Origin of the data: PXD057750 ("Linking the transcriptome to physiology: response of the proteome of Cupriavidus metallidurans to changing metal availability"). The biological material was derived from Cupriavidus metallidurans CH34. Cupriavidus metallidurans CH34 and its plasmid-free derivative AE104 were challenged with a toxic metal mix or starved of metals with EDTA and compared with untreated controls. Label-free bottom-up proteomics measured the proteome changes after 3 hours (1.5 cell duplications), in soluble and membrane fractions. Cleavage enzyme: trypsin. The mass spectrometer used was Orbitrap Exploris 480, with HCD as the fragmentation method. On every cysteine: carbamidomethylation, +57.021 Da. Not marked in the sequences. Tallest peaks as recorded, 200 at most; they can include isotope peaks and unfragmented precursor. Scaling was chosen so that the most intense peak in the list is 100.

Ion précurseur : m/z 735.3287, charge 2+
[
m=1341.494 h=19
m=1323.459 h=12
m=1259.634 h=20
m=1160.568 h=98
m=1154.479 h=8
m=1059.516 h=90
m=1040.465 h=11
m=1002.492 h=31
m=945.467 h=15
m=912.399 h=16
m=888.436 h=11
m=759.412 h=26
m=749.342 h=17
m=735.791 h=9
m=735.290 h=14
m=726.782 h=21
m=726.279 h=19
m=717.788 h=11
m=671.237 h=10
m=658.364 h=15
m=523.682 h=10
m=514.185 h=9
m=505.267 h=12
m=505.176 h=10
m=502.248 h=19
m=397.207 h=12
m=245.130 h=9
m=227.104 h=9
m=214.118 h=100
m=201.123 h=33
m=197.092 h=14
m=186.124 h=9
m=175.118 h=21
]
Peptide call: DLSNQYDETQTR (90%)
PTMs: none; Formula: C59H92N18O26; Error: -0.1 ppm; Matched intensity: 16%; Backbone bonds with an ion: 6 of 11; Protein match: Flagellar hook-associated protein 2 (fliD2, Q1LCL3); Position in protein: 435-446; Residues the ladder does not order: D1-S3, D7-E8, T9-T11
Peaks accounted for:
ion	m/z
y1	175.118
a2	201.123
y4	505.267
y6	749.342
y7	912.399
y8	1040.465
y9	1154.479